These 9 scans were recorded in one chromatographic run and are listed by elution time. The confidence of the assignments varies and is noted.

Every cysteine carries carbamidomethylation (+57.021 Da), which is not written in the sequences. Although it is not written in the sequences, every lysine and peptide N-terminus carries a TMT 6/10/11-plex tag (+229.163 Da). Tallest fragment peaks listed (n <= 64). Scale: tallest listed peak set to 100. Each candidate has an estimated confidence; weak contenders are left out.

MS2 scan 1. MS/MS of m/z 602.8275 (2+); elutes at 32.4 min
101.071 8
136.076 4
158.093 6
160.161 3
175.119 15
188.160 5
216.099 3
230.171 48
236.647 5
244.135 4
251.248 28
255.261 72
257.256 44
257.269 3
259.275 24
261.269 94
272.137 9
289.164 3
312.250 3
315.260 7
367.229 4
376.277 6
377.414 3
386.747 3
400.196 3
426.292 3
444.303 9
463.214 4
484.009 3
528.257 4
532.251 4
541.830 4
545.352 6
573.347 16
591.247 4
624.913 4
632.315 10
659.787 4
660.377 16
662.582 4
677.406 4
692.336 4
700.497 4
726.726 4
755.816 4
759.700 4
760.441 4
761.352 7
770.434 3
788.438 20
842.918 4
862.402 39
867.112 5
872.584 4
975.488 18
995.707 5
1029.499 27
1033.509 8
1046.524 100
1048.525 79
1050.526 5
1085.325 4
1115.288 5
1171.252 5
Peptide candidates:
- ITESQQNR, 0.98
PTMs: only the fixed ones; Observed mass: 1203.640 Da
Explained peaks:
101.071 8 imm. Q
136.076 4 ?
158.093 6 y_1-NH3
160.161 3 ?
175.119 15 y_1
188.160 5 ?
216.099 3 ?
230.171 48 tag ion
236.647 5 ?
244.135 4 ?
251.248 28 ?
255.261 72 ?
257.256 44 ?
257.269 3 ?
259.275 24 ?
261.269 94 ?
272.137 9 y_2-NH3
289.164 3 y_2
312.250 3 ?
315.260 7 a_1
367.229 4 ?
376.277 6 ?
377.414 3 ?
386.747 3 ?
400.196 3 y_3-NH3
426.292 3 b_2-H2O
444.303 9 b_2
463.214 4 ?
484.009 3 ?
528.257 4 y_4-NH3
532.251 4 ?
541.830 4 ?
545.352 6 a_3
573.347 16 b_3
591.247 4 ?
624.913 4 ?
632.315 10 y_5
659.787 4 ?
660.377 16 b_4
662.582 4 ?
677.406 4 ?
692.336 4 ?
700.497 4 ?
726.726 4 ?
755.816 4 ?
759.700 4 ?
760.441 4 a_5
761.352 7 y_6
770.434 3 b_5-H2O
788.438 20 b_5
842.918 4 ?
862.402 39 y_7
867.112 5 ?
872.584 4 ?
975.488 18 ?
995.707 5 ?
1029.499 27 ?
1033.509 8 ?
1046.524 100 ?
1048.525 79 ?
1050.526 5 ?
1085.325 4 ?
1115.288 5 ?
1171.252 5 ?

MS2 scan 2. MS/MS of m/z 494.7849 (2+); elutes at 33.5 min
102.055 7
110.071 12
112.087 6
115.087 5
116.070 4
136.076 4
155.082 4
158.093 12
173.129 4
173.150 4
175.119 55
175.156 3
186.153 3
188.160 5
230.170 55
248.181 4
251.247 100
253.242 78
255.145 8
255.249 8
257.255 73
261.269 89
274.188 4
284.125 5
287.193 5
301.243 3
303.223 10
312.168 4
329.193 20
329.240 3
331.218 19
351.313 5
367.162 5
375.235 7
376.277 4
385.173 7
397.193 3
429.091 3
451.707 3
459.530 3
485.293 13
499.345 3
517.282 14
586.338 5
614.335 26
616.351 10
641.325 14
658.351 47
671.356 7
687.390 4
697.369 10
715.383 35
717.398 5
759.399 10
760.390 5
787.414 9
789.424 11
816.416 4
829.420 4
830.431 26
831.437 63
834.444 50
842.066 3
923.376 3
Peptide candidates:
- TPGETVR, 0.55
Observed mass: 987.555 Da
Explained peaks:
102.055 7 imm. E
110.071 12 ?
112.087 6 imm. R-NH3
115.087 5 ?
116.070 4 ?
136.076 4 ?
155.082 4 ?
158.093 12 y_1-NH3
173.129 4 ?
173.150 4 ?
175.119 55 y_1
175.156 3 ?
186.153 3 ?
188.160 5 ?
230.170 55 tag ion
248.181 4 ?
251.247 100 ?
253.242 78 ?
255.145 8 ?
255.249 8 ?
257.255 73 ?
261.269 89 ?
274.188 4 y_2
284.125 5 int(PGE)
287.193 5 ?
301.243 3 ?
303.223 10 a_1
312.168 4 ?
329.193 20 ?
329.240 3 ?
331.218 19 b_1
351.313 5 ?
367.162 5 ?
375.235 7 y_3
376.277 4 ?
385.173 7 int(PGET)
397.193 3 ?
429.091 3 ?
451.707 3 ?
459.530 3 ?
485.293 13 b_3
499.345 3 ?
517.282 14 ?
586.338 5 a_4
614.335 26 b_4
616.351 10 ?
641.325 14 y_6-NH3
658.351 47 y_6
671.356 7 ?
687.390 4 a_5
697.369 10 b_5-H2O
715.383 35 b_5
717.398 5 ?
759.399 10 ?
760.390 5 ?
787.414 9 ?
789.424 11 ?
816.416 4 ?
829.420 4 ?
830.431 26 ?
831.437 63 ?
834.444 50 ?
842.066 3 ?
923.376 3 ?

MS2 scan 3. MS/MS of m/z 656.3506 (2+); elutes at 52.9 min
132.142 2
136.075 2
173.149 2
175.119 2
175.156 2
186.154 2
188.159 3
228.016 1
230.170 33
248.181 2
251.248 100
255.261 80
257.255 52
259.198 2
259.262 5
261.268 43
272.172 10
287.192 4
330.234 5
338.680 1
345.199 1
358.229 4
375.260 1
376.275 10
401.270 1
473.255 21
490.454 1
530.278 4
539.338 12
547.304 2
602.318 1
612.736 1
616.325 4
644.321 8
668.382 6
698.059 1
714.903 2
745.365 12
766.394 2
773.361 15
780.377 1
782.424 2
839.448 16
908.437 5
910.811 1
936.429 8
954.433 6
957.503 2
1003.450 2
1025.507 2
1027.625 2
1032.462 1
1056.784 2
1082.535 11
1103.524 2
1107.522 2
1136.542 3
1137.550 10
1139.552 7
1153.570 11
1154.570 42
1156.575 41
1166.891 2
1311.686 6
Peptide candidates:
- GADGNEYK, 0.98
PTMs: only the fixed ones; Observed mass: 1310.687 Da
Explained peaks:
132.142 2 ?
136.075 2 imm. Y
173.149 2 ?
175.119 2 ?
175.156 2 ?
186.154 2 ?
188.159 3 ?
228.016 1 ?
230.170 33 tag ion
248.181 2 ?
251.248 100 ?
255.261 80 ?
257.255 52 ?
259.198 2 a_1
259.262 5 ?
261.268 43 ?
272.172 10 ?
287.192 4 b_1
330.234 5 a_2
338.680 1 ?
345.199 1 ?
358.229 4 b_2
375.260 1 ?
376.275 10 y_1
401.270 1 ?
473.255 21 b_3
490.454 1 ?
530.278 4 b_4
539.338 12 y_2
547.304 2 ?
602.318 1 ?
612.736 1 ?
616.325 4 a_5
644.321 8 b_5
668.382 6 y_3
698.059 1 ?
714.903 2 ?
745.365 12 a_6
766.394 2 ?
773.361 15 b_6
780.377 1 ?
782.424 2 y_4
839.448 16 y_5
908.437 5 a_7
910.811 1 ?
936.429 8 b_7
954.433 6 ?
957.503 2 ?
1003.450 2 ?
1025.507 2 y_7
1027.625 2 ?
1032.462 1 ?
1056.784 2 ?
1082.535 11 ?
1103.524 2 ?
1107.522 2 ?
1136.542 3 ?
1137.550 10 ?
1139.552 7 ?
1153.570 11 ?
1154.570 42 ?
1156.575 41 ?
1166.891 2 ?
1311.686 6 parent

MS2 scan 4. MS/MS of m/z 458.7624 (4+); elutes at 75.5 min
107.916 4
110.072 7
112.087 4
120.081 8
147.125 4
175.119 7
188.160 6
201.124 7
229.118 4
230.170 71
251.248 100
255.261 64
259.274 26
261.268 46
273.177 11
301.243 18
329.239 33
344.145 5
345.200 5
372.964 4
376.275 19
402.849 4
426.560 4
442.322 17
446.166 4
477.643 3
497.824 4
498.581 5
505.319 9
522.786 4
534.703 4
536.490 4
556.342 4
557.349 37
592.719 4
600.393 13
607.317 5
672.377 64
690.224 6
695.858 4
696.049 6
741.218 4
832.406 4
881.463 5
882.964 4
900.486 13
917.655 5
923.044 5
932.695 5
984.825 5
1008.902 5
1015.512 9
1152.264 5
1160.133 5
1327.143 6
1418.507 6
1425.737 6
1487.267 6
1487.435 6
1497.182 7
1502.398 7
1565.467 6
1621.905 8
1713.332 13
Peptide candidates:
- VIDDIDDRREK, 0.98
PTMs: only the fixed ones; Observed mass: 1831.020 Da
Explained peaks:
107.916 4 ?
110.072 7 ?
112.087 4 imm. R-NH3
120.081 8 ?
147.125 4 ?
175.119 7 ?
188.160 6 ?
201.124 7 ?
229.118 4 ?
230.170 71 tag ion
251.248 100 ?
255.261 64 ?
259.274 26 ?
261.268 46 ?
273.177 11 y_4(3+)
301.243 18 a_1
329.239 33 b_1
344.145 5 int(IDD)
345.200 5 ?
372.964 4 ?
376.275 19 y_1
402.849 4 ?
426.560 4 ?
442.322 17 b_2
446.166 4 ?
477.643 3 ?
497.824 4 ?
498.581 5 ?
505.319 9 y_2
522.786 4 ?
534.703 4 ?
536.490 4 ?
556.342 4 ?
557.349 37 b_3
592.719 4 ?
600.393 13 ?
607.317 5 ?
672.377 64 b_4
690.224 6 ?
695.858 4 y_9(2+)
696.049 6 ?
741.218 4 ?
832.406 4 ?
881.463 5 ?
882.964 4 ?
900.486 13 b_6
917.655 5 ?
923.044 5 ?
932.695 5 ?
984.825 5 ?
1008.902 5 ?
1015.512 9 b_7
1152.264 5 ?
1160.133 5 ?
1327.143 6 ?
1418.507 6 ?
1425.737 6 ?
1487.267 6 ?
1487.435 6 ?
1497.182 7 ?
1502.398 7 ?
1565.467 6 ?
1621.905 8 ?
1713.332 13 ?

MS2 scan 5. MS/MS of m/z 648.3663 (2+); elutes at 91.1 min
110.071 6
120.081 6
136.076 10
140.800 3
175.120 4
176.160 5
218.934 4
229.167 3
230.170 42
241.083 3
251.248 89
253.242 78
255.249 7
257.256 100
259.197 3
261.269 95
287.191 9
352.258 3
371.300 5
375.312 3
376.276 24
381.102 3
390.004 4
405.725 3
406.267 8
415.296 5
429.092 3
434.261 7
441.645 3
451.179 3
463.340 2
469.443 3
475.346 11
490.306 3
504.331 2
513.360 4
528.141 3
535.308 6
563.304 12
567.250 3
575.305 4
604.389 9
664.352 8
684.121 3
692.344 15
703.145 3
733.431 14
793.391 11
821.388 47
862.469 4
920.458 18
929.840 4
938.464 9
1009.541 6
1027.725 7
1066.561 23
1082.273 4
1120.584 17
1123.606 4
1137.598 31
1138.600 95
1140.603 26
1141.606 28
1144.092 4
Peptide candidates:
- GFEEEVK, 0.90
PTMs: only the fixed ones; Observed mass: 1294.718 Da
Explained peaks:
110.071 6 ?
120.081 6 imm. F
136.076 10 ?
140.800 3 ?
175.120 4 ?
176.160 5 ?
218.934 4 ?
229.167 3 ?
230.170 42 tag ion
241.083 3 ?
251.248 89 ?
253.242 78 ?
255.249 7 ?
257.256 100 ?
259.197 3 a_1
261.269 95 ?
287.191 9 b_1
352.258 3 ?
371.300 5 ?
375.312 3 ?
376.276 24 y_1
381.102 3 ?
390.004 4 ?
405.725 3 ?
406.267 8 a_2
415.296 5 ?
429.092 3 ?
434.261 7 b_2
441.645 3 ?
451.179 3 ?
463.340 2 ?
469.443 3 ?
475.346 11 y_2
490.306 3 ?
504.331 2 ?
513.360 4 ?
528.141 3 ?
535.308 6 a_3
563.304 12 b_3
567.250 3 ?
575.305 4 ?
604.389 9 y_3
664.352 8 a_4
684.121 3 ?
692.344 15 b_4
703.145 3 ?
733.431 14 y_4
793.391 11 a_5
821.388 47 b_5
862.469 4 y_5
920.458 18 b_6
929.840 4 ?
938.464 9 ?
1009.541 6 y_6
1027.725 7 ?
1066.561 23 ?
1082.273 4 ?
1120.584 17 ?
1123.606 4 ?
1137.598 31 ?
1138.600 95 ?
1140.603 26 ?
1141.606 28 ?
1144.092 4 ?

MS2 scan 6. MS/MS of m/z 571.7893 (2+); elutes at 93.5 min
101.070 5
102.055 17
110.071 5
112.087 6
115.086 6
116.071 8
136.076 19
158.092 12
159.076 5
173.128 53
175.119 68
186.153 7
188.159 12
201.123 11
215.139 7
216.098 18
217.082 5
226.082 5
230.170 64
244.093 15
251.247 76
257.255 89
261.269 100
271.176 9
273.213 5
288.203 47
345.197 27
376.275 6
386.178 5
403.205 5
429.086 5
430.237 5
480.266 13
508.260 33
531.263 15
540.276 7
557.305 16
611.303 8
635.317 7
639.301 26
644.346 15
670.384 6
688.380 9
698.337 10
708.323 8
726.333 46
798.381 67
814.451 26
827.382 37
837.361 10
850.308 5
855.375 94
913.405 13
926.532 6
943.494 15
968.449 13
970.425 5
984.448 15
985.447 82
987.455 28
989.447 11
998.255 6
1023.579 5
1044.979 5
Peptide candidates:
- DYMSEIR, 0.75
Observed mass: 1141.564 Da
Explained peaks:
101.070 5 ?
102.055 17 imm. E
110.071 5 ?
112.087 6 imm. R-NH3
115.086 6 ?
116.071 8 ?
136.076 19 imm. Y
158.092 12 y_1-NH3
159.076 5 ?
173.128 53 ?
175.119 68 y_1
186.153 7 ?
188.159 12 ?
201.123 11 ?
215.139 7 ?
216.098 18 ?
217.082 5 ?
226.082 5 ?
230.170 64 tag ion
244.093 15 ?
251.247 76 ?
257.255 89 ?
261.269 100 ?
271.176 9 y_2-NH3
273.213 5 ?
288.203 47 y_2
345.197 27 b_1
376.275 6 ?
386.178 5 ?
403.205 5 ?
429.086 5 ?
430.237 5 ?
480.266 13 a_2
508.260 33 b_2
531.263 15 ?
540.276 7 ?
557.305 16 ?
611.303 8 a_3
635.317 7 y_5
639.301 26 b_3
644.346 15 ?
670.384 6 ?
688.380 9 ?
698.337 10 a_4
708.323 8 b_4-H2O
726.333 46 b_4
798.381 67 y_6
814.451 26 ?
827.382 37 a_5
837.361 10 b_5-H2O
850.308 5 ?
855.375 94 b_5
913.405 13 ?
926.532 6 ?
943.494 15 ?
968.449 13 b_6
970.425 5 ?
984.448 15 ?
985.447 82 ?
987.455 28 ?
989.447 11 ?
998.255 6 ?
1023.579 5 ?
1044.979 5 ?

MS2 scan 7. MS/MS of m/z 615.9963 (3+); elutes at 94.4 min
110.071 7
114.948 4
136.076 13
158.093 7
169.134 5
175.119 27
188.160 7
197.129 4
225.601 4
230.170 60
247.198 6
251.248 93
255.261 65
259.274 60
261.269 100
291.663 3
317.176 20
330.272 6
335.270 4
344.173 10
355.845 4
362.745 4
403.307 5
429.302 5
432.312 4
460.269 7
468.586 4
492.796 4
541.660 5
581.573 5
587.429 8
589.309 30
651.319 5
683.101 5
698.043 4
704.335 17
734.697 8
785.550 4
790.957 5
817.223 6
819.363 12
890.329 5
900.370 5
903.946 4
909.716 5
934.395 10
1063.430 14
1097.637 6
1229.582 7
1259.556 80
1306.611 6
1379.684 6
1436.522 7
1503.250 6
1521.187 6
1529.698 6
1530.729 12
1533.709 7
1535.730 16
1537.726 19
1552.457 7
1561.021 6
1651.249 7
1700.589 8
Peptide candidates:
- KPVEDDDEVWR, 0.99
PTMs: only the fixed ones; Observed mass: 1844.967 Da
Explained peaks:
110.071 7 ?
114.948 4 ?
136.076 13 ?
158.093 7 y_1-NH3
169.134 5 ?
175.119 27 y_1
188.160 7 ?
197.129 4 ?
225.601 4 ?
230.170 60 tag ion
247.198 6 ?
251.248 93 ?
255.261 65 ?
259.274 60 ?
261.269 100 ?
291.663 3 ?
317.176 20 ?
330.272 6 ?
335.270 4 ?
344.173 10 y_2-NH3
355.845 4 ?
362.745 4 ?
403.307 5 ?
429.302 5 ?
432.312 4 ?
460.269 7 y_3
468.586 4 ?
492.796 4 ?
541.660 5 ?
581.573 5 ?
587.429 8 b_1
589.309 30 y_4
651.319 5 ?
683.101 5 ?
698.043 4 ?
704.335 17 y_5
734.697 8 ?
785.550 4 ?
790.957 5 ?
817.223 6 ?
819.363 12 y_6
890.329 5 ?
900.370 5 ?
903.946 4 ?
909.716 5 ?
934.395 10 y_7
1063.430 14 y_8
1097.637 6 ?
1229.582 7 ?
1259.556 80 y_10
1306.611 6 ?
1379.684 6 ?
1436.522 7 ?
1503.250 6 ?
1521.187 6 ?
1529.698 6 ?
1530.729 12 ?
1533.709 7 ?
1535.730 16 ?
1537.726 19 ?
1552.457 7 ?
1561.021 6 ?
1651.249 7 ?
1700.589 8 ?

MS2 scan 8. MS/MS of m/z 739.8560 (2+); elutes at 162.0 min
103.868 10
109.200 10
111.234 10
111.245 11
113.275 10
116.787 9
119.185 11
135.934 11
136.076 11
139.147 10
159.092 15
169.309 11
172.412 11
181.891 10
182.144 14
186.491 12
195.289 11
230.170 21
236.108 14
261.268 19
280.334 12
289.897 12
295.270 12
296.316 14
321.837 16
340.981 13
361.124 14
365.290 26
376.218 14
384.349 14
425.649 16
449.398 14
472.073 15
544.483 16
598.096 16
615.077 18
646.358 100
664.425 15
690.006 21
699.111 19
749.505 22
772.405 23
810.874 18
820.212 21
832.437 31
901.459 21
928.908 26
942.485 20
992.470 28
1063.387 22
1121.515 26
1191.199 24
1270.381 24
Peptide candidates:
- TISDWCEPIE, 0.50
Observed mass: 1477.697 Da
Explained peaks:
103.868 10 ?
109.200 10 ?
111.234 10 ?
111.245 11 ?
113.275 10 ?
116.787 9 ?
119.185 11 ?
135.934 11 ?
136.076 11 ?
139.147 10 ?
159.092 15 imm. W
169.309 11 ?
172.412 11 ?
181.891 10 ?
182.144 14 ?
186.491 12 ?
195.289 11 ?
230.170 21 tag ion
236.108 14 ?
261.268 19 ?
280.334 12 ?
289.897 12 ?
295.270 12 ?
296.316 14 ?
321.837 16 ?
340.981 13 ?
361.124 14 ?
365.290 26 ?
376.218 14 ?
384.349 14 ?
425.649 16 ?
449.398 14 ?
472.073 15 ?
544.483 16 ?
598.096 16 ?
615.077 18 ?
646.358 100 b_4
664.425 15 ?
690.006 21 ?
699.111 19 ?
749.505 22 ?
772.405 23 ?
810.874 18 ?
820.212 21 ?
832.437 31 b_5
901.459 21 ?
928.908 26 ?
942.485 20 ?
992.470 28 b_6
1063.387 22 ?
1121.515 26 b_7
1191.199 24 ?
1270.381 24 ?

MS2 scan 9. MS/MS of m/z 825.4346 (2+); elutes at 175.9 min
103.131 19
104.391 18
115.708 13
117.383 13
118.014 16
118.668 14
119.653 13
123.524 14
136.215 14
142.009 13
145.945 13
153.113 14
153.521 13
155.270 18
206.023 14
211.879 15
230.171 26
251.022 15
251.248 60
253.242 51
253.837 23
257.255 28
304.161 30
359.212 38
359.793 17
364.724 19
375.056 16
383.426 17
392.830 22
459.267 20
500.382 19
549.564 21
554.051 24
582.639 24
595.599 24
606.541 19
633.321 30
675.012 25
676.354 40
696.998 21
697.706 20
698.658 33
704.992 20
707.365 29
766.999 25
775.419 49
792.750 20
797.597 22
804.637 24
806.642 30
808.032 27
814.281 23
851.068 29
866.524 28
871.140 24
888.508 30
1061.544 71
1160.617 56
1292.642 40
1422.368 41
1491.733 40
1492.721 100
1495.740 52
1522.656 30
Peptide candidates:
- EMVSVIESLEER, 0.95
PTMs: only the fixed ones; Observed mass: 1648.855 Da
Explained peaks:
103.131 19 ?
104.391 18 ?
115.708 13 ?
117.383 13 ?
118.014 16 ?
118.668 14 ?
119.653 13 ?
123.524 14 ?
136.215 14 ?
142.009 13 ?
145.945 13 ?
153.113 14 ?
153.521 13 ?
155.270 18 ?
206.023 14 ?
211.879 15 ?
230.171 26 tag ion
251.022 15 ?
251.248 60 ?
253.242 51 ?
253.837 23 ?
257.255 28 ?
304.161 30 y_2
359.212 38 b_1
359.793 17 ?
364.724 19 ?
375.056 16 ?
383.426 17 ?
392.830 22 ?
459.267 20 ?
500.382 19 ?
549.564 21 ?
554.051 24 ?
582.639 24 ?
595.599 24 ?
606.541 19 ?
633.321 30 y_5
675.012 25 ?
676.354 40 b_4
696.998 21 ?
697.706 20 ?
698.658 33 ?
704.992 20 ?
707.365 29 ?
766.999 25 ?
775.419 49 b_5
792.750 20 ?
797.597 22 ?
804.637 24 ?
806.642 30 ?
808.032 27 ?
814.281 23 ?
851.068 29 ?
866.524 28 ?
871.140 24 ?
888.508 30 b_6
1061.544 71 y_9
1160.617 56 y_10
1292.642 40 ?
1422.368 41 ?
1491.733 40 ?
1492.721 100 ?
1495.740 52 ?
1522.656 30 ?

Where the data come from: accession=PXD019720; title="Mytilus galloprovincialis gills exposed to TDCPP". Sample organism: Mytilus galloprovincialis. Sample details: run type: fraction series; material: gills; mixed conditions: control, solvent control (acetone) and TDCPP 10 µg/L at 7 and 28 days; extract: high pH reversed-phase peptide fraction; fraction: fraction 2. Enzymatic digestion was performed using trypsin. What were the spectra measured on? LTQ Orbitrap Elite.